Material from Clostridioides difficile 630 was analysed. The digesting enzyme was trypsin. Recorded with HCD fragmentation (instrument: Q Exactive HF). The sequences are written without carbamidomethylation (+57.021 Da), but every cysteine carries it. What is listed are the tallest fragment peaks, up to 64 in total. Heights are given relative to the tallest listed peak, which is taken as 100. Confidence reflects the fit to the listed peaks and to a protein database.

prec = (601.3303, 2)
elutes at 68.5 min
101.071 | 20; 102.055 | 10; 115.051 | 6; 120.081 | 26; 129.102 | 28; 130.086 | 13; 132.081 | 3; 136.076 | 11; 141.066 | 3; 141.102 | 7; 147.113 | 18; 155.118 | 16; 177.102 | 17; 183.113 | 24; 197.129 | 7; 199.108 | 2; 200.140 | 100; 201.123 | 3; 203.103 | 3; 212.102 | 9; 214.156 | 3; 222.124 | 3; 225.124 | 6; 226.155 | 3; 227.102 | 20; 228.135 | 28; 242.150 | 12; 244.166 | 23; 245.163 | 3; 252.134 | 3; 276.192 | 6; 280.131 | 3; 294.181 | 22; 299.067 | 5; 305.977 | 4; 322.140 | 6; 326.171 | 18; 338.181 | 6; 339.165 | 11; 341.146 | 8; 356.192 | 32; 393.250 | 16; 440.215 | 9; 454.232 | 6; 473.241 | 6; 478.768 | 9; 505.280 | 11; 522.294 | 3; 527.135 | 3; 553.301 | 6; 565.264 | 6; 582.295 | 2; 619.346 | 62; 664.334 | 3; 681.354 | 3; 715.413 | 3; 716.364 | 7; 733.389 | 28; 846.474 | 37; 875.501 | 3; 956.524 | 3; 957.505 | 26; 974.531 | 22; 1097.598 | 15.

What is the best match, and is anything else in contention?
{"NLQLNPEVFK": "very high"}

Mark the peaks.
101.071 (immonium Q) | 102.055 (immonium E) | 120.081 (immonium F) | 129.102 (y1-H2O) | 130.086 (y1-NH3) | 147.113 (y1) | 199.108 (internal-PE-CO) | 200.140 (a2) | 212.102 (internal-NP) | 214.156 (internal-LQ-CO) | 227.102 (internal-PE) | 228.135 (b2) | 242.150 (internal-LQ) | 294.181 (y2) | 326.171 (internal-PEV) | 338.181 (b3-H2O) | 339.165 (b3-NH3) | 341.146 (internal-NPE) | 356.192 (b3) | 393.250 (y3) | 440.215 (internal-NPEV) | 454.232 (internal-LNPE) | 473.241 (internal-PEVF) | 478.768 (y8-H2O^2) | 522.294 (y4) | 619.346 (y5) | 716.364 (y6-NH3) | 733.389 (y6) | 846.474 (y7) | 956.524 (y8-H2O) | 957.505 (y8-NH3) | 974.531 (y8)

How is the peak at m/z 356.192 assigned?
The ion b3 accounts for m/z 356.192: the first 3 residues (NLQ), charge 1+.

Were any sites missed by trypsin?
Zero missed sites.

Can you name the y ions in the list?
y1, y2, y3, y4, y5, y6, y7 and y8.